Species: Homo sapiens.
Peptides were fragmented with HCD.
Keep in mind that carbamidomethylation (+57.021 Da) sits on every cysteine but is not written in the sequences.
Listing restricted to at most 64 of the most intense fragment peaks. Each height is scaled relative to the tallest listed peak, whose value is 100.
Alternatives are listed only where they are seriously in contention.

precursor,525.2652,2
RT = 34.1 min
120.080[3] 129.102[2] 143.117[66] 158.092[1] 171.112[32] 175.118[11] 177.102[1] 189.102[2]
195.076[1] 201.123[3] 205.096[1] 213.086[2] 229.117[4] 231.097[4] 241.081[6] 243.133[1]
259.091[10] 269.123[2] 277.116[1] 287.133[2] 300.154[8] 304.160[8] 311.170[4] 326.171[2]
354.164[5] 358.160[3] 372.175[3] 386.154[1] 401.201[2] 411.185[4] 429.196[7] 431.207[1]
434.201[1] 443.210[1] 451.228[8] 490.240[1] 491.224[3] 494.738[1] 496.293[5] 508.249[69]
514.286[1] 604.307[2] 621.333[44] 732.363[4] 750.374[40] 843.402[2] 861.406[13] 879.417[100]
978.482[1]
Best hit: AVEELGFER
Probability: 99%
Bond coverage: 8 of 8
Protein match: Ubiquitin carboxyl-terminal hydrolase MINDY-3 (MINDY3, Q9H8M7)
Residues the ladder does not order: none
Peak labels: {"879.42": "y7+", "508.25": "y4+", "143.12": "a2+", "621.33": "y5+", "750.37": "y6+", "171.11": "b2+", "861.41": "y7-H2O+", "175.12": "y1+", "259.09": "int. EE", "304.16": "y2+", "300.15": "b3+", "451.23": "y3+", "429.20": "b4+", "241.08": "int. EE-H2O", "354.16": "int. EEL-H2O", "411.19": "b4-H2O+", "732.36": "y6-H2O+", "229.12": "int. VE", "231.10": "int. EE-CO", "311.17": "y5++", "491.22": "y4-NH3+", "201.12": "int. VE-CO", "120.08": "imm. F", "372.18": "int. EEL", "358.16": "int. VEE", "287.13": "y2-NH3+", "401.20": "a4+", "604.31": "y5-NH3+", "434.20": "y3-NH3+", "978.48": "y8+", "490.24": "y4-H2O+", "177.10": "int. GF-CO", "205.10": "int. GF", "277.12": "int. FE", "431.21": "y7-H2O++", "158.09": "y1-NH3+", "243.13": "int. EL"}